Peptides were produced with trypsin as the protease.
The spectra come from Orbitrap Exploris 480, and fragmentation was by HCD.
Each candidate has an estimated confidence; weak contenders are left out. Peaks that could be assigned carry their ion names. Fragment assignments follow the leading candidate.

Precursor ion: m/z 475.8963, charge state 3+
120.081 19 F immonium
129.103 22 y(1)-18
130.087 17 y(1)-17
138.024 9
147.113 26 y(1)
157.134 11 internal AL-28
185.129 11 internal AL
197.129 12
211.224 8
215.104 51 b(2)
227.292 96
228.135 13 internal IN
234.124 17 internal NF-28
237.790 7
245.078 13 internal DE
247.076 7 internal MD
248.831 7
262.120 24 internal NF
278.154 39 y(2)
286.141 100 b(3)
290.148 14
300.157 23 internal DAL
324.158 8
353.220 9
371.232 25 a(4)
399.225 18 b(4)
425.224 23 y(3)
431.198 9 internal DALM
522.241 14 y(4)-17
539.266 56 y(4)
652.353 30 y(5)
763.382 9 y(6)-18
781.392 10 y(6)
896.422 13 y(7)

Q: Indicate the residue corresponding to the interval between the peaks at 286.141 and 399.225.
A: It works out to 113.084, which fits leucine or isoleucine (L/I) (residue mass 113.084).

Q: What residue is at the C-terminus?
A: The residue is lysine (K).

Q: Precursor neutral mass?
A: The calculation (m/z − 1.00728) × 3 returns 1424.667 Da.

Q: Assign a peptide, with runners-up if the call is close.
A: VDALMDEINFMK (confident, 99%)

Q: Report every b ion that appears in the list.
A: b2, b3 and b4.